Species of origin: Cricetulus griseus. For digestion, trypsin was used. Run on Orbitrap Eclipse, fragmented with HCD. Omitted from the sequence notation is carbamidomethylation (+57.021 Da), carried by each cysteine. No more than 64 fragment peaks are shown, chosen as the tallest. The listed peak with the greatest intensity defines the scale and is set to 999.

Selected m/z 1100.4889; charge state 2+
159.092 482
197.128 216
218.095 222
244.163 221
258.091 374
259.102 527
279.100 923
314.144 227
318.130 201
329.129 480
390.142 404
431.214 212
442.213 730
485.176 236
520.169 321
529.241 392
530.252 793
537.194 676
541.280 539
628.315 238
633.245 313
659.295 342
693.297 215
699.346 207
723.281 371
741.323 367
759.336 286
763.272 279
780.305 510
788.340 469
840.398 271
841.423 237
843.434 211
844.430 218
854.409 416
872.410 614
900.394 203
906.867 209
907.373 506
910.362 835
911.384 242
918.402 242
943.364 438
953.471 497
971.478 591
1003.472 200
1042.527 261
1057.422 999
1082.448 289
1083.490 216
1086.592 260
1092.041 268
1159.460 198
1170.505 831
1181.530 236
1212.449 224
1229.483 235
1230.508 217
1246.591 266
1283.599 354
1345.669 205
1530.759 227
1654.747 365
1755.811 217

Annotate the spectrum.
279.100: y(2)+
442.213: int PCAL
537.194: y(5)+
872.410: b(8)+
971.478: b(9)+
541.280: int PCALV
259.102: int SGN
780.305: y(7)+
953.471: b(9)-H2O+
159.092: imm. W
329.129: int PCA
943.364: y(8)+
854.409: b(8)-H2O+
390.142: int SGNM
723.281: y(6)+
741.323: b(7)-H2O+
520.169: y(5)-NH3+
759.336: b(7)+
763.272: y(7)-NH3+
1042.527: b(10)+
1229.483: y(11)+
1212.449: y(11)-NH3+
844.430: a(8)+
197.128: b(2)-H2O+
431.214: b(4)+
318.130: int TES

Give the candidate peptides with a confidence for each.
* LTESPCALVASQYGWSGNME (99%)

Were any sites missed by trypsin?
The peptide contains none.

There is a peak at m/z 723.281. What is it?
The ion y(6)+ gives the peak at m/z 723.281; it corresponds to the last 6 residues (WSGNME), charge 1+.

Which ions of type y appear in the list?
y2, y5, y6, y7, y8 and y11.

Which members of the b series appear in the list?
b4, b7, b8, b9 and b10.